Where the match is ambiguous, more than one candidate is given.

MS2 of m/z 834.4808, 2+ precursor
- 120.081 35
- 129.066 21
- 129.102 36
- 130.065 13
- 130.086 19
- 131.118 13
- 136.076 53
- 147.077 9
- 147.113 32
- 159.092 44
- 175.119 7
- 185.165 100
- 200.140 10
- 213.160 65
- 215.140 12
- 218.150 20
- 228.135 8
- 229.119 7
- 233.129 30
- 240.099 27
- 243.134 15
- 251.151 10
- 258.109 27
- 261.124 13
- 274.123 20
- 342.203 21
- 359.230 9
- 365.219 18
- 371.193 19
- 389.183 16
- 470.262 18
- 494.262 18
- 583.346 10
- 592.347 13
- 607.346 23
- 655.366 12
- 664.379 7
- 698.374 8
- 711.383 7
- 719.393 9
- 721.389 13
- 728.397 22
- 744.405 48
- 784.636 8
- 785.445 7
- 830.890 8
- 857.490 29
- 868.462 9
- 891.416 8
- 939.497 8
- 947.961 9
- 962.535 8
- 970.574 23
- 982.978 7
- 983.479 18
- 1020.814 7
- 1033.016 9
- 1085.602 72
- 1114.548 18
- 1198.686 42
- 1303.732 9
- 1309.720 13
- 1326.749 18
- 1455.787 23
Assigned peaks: y1 +K at 147.113, y2 +A at 218.150, y3 +F at 365.219, y4 +E at 494.262, y5 +L at 607.346, y6 +H at 744.405, y7 +L at 857.490, y8 +L at 970.574, y9 +D at 1085.602, y10 +I at 1198.686, y11 +Q at 1326.749, y12 +E at 1455.787, y12++ at 728.397, b2 +VL at 213.160, b3 +E at 342.203, b4 +Q at 470.262, b5 +I at 583.346, b6 +D at 698.374, b11 at 1303.732, y1-H2O at 129.102, y1-NH3 at 130.086, y2-H2O at 200.140, y11-NH3 at 1309.720, y11-NH3++ at 655.366, y12-H2O++ at 719.393, a2 at 185.165, internal LE-CO at 215.140, internal ID at 229.119, internal EQ-H2O at 240.099, internal LE at 243.134, internal LH at 251.151, internal EQ at 258.109, internal LEQ at 371.193, imm(F) at 120.081
Rank 1: VLEQIDLLHLEFAK (confident, 99%)
PTMs: none; Calculated monoisotopic mass: 1666.9294 Da; Precursor error: +10.6 ppm; Cleavages seen: 12 of 13; Neutral mass: 1666.947 Da; Residues whose order the peaks leave open: V1-L2

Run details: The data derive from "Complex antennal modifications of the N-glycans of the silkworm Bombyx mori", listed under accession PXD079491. organism=Bombyx mori. Sample conditions: extract: HILIC glycopeptide enrichment, trypsin in-solution digest. Protease for the digest: trypsin. Which instrument and fragmentation? Q Exactive HF and HCD.